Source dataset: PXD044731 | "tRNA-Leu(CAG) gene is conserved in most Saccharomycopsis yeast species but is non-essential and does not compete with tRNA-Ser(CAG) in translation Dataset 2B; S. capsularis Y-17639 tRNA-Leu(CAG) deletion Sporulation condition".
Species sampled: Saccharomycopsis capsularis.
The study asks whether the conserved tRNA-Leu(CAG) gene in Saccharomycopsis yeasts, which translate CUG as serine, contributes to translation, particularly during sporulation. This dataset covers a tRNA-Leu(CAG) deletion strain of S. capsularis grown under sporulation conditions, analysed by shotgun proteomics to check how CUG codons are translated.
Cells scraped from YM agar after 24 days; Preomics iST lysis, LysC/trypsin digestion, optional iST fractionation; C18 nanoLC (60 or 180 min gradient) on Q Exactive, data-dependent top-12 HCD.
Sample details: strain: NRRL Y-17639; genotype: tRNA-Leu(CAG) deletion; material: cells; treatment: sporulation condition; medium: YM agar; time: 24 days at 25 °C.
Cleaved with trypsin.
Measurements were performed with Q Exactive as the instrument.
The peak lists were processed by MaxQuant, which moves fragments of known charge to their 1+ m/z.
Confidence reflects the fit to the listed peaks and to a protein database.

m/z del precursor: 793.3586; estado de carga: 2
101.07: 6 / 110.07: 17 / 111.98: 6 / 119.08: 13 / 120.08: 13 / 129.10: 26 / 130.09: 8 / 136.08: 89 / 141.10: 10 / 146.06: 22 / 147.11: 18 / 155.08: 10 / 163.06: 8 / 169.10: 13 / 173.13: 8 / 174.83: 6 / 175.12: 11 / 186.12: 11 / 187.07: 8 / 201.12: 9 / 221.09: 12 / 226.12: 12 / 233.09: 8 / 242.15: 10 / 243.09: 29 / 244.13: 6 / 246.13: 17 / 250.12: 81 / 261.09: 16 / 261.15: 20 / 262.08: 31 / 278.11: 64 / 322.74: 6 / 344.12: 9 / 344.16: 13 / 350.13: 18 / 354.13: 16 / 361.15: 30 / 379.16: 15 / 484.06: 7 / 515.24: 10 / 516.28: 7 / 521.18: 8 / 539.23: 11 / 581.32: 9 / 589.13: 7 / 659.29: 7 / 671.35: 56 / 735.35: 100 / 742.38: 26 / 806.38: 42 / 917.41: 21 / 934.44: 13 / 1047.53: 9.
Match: NYTC[Carbamidomethyl]LQAPVM[Oxidation]MNK (65%); NYTC[Carbamidomethyl]LQAPVMM[Oxidation]NK (35%)
Measured neutral mass: 1584.703 Da
Matched peaks for the first candidate:
- imm Q, 101.07
- y1-H2O, 129.10
- y1-NH3, 130.09
- imm Y, 136.08
- internal-AP-CO, 141.10
- y1, 147.11
- internal-AP, 169.10
- internal-LQ, 242.15
- y2-NH3, 244.13
- a2, 250.12
- b2-NH3, 261.09
- y2, 261.15
- internal-TC[Carbamidomethyl], 262.08
- b2, 278.11
- internal-PVM[Oxidation], 344.16
- b3-H2O, 361.15
- b3, 379.16
- b4-H2O, 521.18
- y4, 539.23
- y6-CH4SO, 671.35
- y6, 735.35
- y7, 806.38
- y8, 934.44
- y9, 1047.53